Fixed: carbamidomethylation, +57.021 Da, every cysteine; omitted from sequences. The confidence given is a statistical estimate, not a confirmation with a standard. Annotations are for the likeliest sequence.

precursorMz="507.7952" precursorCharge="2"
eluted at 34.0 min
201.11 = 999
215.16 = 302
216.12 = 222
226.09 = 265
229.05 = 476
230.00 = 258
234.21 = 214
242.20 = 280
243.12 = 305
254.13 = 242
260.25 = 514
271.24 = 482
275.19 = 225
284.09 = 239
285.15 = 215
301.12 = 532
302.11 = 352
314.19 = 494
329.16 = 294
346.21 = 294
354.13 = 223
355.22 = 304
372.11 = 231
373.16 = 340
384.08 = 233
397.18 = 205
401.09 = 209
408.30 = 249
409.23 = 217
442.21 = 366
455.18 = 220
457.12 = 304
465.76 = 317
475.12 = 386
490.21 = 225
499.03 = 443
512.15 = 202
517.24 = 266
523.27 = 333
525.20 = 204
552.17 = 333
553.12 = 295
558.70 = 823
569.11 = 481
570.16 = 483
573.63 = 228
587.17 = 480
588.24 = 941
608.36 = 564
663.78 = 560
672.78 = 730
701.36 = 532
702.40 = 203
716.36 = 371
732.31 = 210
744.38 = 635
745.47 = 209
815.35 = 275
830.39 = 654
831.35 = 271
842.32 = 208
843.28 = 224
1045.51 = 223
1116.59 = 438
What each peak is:
mz,ion
314.19,b3
329.16,y3-17
346.21,y3
475.12,y4
499.03,parent-18^2+
588.24,y5
701.36,y6
702.40,y6 isotope
830.39,y7
831.35,y7 isotope
Peptide: ALEIIEQAK, 99%
Intensity explained: 20%
Order not fixed by the main ion series: A1-L2, Q7-K9

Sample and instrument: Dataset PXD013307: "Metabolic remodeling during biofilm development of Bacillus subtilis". This one is from Bacillus subtilis subsp. subtilis NCIB 3610 = ATCC 6051 = DSM 10. Conditions of this sample: strain: NCIB 3610; material: pellicle biofilm cells; time: 32 h. Peptides were produced with trypsin as the protease. Which fragmentation method? HCD. Fragment tolerance: 0.5 m/z.